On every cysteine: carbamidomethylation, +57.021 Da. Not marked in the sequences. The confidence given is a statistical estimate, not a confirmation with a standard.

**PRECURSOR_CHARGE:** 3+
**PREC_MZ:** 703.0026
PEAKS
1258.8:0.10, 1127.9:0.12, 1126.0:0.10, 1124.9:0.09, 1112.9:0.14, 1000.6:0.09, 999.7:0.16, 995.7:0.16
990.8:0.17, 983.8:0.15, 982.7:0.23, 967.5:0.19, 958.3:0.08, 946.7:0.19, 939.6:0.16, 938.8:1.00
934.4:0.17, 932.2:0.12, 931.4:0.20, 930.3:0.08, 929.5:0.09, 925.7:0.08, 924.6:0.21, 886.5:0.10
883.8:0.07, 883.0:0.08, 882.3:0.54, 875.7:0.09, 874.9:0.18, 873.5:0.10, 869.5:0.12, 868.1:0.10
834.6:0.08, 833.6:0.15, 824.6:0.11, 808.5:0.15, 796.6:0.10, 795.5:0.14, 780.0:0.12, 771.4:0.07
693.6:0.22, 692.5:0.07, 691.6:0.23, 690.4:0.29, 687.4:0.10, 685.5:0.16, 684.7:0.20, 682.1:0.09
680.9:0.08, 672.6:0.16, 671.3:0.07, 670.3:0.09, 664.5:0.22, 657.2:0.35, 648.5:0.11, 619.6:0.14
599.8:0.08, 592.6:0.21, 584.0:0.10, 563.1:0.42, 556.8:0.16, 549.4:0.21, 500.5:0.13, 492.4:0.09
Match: HLENGGDYLLAEMDGFLGR, probability 99%
Modifications: none; Formula: C92H139N25O30S; Calculated monoisotopic mass: 2105.9840 Da; Bonds covered: 10 of 18; Protein's organism: Selaginella moellendorffii; Measured neutral mass: 2105.986 Da; Order not shown by the fragments: H1-Y8, G18-R19
Annotated peaks: 938.8: b17++ | 882.3: b16++ | 657.2: b12++ | 664.5: y6+ | 549.4: y5+ | 924.6: y8+ | 592.6: b11++ | 995.7: y9+ | 999.7: b9+ | 808.5: b15++ | 795.5: y7+ | 1112.9: b10+ | 500.5: b9++ | 780.0: b14++ | 886.5: b8+ | 492.4: y4+ | 1000.6: b9+ isotope | 925.7: y8+ isotope | 958.3: b18-H2O++

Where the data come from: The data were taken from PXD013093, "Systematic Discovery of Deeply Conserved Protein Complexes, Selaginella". Origin (species): Selaginella moellendorffii. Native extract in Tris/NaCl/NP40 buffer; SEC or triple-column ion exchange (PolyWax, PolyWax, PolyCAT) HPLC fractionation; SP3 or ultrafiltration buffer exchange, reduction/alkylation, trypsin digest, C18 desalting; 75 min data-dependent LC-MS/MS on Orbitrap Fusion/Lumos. The sample: run type: fraction series; material: green tissue; extract: native protein extract, size exclusion chromatography; fraction: SEC fraction 30. Protease: trypsin. The data come from Orbitrap Fusion Lumos. The fragment scans are low resolution (about ±0.5 m/z).